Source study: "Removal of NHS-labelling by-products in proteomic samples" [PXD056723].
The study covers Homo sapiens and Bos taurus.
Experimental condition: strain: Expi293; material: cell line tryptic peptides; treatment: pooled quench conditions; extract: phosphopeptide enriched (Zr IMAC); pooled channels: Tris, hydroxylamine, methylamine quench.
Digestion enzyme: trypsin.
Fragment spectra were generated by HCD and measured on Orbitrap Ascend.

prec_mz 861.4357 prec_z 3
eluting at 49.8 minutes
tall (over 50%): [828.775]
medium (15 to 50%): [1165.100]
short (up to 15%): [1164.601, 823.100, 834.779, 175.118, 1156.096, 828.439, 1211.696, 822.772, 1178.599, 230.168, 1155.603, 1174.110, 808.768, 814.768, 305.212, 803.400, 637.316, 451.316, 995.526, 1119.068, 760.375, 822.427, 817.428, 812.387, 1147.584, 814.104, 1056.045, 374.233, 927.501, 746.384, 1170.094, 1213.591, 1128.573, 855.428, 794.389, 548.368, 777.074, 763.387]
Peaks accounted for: 175.118 [y1], 305.212 [tag ion], 637.316 [b8-H3PO4(2+)], 760.375 [b4-H3PO4], 828.775 [parent-H3PO4(3+)], 855.428 [parent-H2O(3+)], 927.501 [y12(2+)], 1056.045 [y14(2+)], 1155.603 [b14-H3PO4(2+)], 1156.096 [b14-H3PO4(2+) 13C], 1211.696 [y7]
ID: [+304.2071]-S[+79.9663]QEELREDK[+304.2071]AYQLER
Posterior probability: 0.90
Modifications: a TMTpro tag on the N-terminus, phosphorylation on S1 and a TMTpro tag on K9 | Error: -7.0 ppm | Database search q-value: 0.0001 | Protein: Afadin (AFDN, P55196) | Observed mass: 2581.285 Da